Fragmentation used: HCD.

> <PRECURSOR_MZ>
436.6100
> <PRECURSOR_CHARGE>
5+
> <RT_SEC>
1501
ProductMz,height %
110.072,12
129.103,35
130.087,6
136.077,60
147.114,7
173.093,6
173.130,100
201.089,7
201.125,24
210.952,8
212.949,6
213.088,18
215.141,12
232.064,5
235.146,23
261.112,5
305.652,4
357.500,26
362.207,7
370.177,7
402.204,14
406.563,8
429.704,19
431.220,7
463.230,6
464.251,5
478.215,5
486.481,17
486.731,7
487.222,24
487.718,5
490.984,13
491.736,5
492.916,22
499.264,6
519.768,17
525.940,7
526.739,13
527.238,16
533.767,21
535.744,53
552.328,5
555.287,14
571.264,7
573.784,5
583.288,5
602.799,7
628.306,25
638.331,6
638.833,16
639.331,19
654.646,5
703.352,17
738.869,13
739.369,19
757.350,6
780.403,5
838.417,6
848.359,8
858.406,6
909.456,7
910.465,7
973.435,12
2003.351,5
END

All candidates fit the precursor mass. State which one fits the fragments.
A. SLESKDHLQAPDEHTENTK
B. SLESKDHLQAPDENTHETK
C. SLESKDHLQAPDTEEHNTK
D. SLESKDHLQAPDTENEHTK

C

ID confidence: probable
Fragment matches: a2 = 173.130, y9++ = 535.744, y1-H2O = 129.103, y9+++ = 357.500, y5 = 628.306, b2 = 201.125, y8++ = 487.222, y7++ = 429.704, PD internal = 213.088, b9++ = 519.768, y9-NH3++ = 527.238, b10++ = 555.287, y9-H2O++ = 526.739, H immonium = 110.072, y8 = 973.435, y10++ = 571.264, b8 = 910.465, y6-H2O++ = 370.177, y1 = 147.114, y3 = 362.207, y7 = 858.406, y4 = 499.264, y1-NH3 = 130.087, y3-NH3++ = 173.093, y6 = 757.350, y8-H2O++ = 478.215, y5-H2O++ = 305.652